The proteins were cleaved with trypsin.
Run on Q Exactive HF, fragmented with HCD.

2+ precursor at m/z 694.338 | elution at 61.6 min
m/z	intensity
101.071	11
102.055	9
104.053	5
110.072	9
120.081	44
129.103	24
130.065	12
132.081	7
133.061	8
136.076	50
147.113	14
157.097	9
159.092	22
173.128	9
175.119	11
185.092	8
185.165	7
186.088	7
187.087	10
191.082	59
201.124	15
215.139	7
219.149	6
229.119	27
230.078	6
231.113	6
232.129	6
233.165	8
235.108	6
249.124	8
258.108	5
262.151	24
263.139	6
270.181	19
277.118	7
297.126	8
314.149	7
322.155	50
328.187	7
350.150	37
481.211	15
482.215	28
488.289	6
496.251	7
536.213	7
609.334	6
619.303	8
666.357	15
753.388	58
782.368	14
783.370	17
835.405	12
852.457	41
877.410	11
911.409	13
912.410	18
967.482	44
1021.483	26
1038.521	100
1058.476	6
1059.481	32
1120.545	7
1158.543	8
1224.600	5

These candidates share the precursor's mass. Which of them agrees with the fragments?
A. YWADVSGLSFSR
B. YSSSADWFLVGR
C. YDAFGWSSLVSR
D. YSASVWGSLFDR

The answer is A, YWADVSGLSFSR. Tally of matched b and y ions: 12 for A, 2 for B, 4 for C and 2 for D.

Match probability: 99%
Peaks accounted for:
mz,ion
120.081,imm. F
136.076,imm. Y
159.092,imm. W
173.128,LS-CO internal
175.119,y1+
201.124,LS internal
235.108,SF internal
262.151,y2+
322.155,a2+
350.150,b2+
496.251,y4+
536.213,b4+
609.334,y5+
666.357,y6+
753.388,y7+
852.457,y8+
967.482,y9+
1038.521,y10+
1224.600,y11+